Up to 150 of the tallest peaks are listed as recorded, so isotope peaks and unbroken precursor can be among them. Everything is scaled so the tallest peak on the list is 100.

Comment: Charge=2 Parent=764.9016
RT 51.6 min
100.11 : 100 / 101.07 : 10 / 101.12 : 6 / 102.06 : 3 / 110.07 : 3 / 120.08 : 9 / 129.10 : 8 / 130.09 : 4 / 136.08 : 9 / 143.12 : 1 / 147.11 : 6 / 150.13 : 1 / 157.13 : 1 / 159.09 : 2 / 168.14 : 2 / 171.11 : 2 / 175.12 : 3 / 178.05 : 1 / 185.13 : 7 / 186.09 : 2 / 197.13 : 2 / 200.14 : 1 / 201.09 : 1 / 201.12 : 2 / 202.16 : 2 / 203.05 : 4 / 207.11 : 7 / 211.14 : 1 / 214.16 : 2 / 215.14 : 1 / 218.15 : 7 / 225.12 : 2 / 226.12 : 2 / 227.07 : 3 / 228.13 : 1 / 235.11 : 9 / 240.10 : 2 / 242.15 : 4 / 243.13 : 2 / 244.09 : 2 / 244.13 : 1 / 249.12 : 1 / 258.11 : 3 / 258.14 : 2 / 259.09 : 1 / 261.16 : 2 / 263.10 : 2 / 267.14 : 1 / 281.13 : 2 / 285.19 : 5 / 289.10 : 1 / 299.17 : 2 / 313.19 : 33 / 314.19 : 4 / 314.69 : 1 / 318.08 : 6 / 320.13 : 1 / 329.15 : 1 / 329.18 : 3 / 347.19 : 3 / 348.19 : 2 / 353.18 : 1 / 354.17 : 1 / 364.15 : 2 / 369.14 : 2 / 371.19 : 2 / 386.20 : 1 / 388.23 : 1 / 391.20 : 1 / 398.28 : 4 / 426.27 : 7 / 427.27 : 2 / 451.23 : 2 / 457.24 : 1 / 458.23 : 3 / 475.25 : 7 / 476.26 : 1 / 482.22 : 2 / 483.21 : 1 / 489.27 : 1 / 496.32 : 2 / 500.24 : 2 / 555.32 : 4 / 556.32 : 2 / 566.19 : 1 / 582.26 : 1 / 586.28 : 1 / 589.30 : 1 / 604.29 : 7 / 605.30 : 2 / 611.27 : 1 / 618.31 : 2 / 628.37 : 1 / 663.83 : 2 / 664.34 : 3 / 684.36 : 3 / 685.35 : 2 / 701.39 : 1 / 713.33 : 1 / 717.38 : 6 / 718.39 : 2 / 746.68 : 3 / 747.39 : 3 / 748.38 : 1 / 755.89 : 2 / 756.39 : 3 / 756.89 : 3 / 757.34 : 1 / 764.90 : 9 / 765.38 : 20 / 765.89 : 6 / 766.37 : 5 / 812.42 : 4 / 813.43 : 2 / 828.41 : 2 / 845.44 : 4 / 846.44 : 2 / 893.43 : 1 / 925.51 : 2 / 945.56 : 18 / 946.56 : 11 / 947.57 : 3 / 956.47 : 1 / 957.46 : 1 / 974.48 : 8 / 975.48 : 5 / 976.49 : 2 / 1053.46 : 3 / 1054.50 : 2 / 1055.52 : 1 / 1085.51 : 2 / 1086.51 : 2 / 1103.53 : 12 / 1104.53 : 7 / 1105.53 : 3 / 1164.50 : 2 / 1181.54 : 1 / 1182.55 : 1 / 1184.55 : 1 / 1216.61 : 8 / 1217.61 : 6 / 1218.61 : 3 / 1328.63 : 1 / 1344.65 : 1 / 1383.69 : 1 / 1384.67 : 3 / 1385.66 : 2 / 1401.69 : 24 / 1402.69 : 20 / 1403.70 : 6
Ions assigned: none made
Top candidate: no confident match
Observed mass: 1527.789 Da

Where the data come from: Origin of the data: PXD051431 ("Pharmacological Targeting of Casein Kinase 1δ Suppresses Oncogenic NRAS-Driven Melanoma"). The sample comes from Homo sapiens. The study asks how oncogenic NRAS Q61 mutants are stabilised in melanoma and identifies CK1δ and the deubiquitinase USP46 as regulators. Tandem affinity purification coupled to mass spectrometry was used to find interactors of FLAG-S-tagged NRAS Q61R and USP46, compared with an empty vector control, in melanoma cells. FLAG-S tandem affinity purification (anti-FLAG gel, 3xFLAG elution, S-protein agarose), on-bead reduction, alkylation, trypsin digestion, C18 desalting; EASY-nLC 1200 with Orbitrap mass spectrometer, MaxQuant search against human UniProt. Sample details: strain: SK-MEL-103; material: cells; treatment: bait: FLAG-S-NRAS Q61R; extract: tandem affinity purification (anti-FLAG then S-protein). Digestion was done with trypsin. Instrument: Q Exactive; fragmentation: HCD.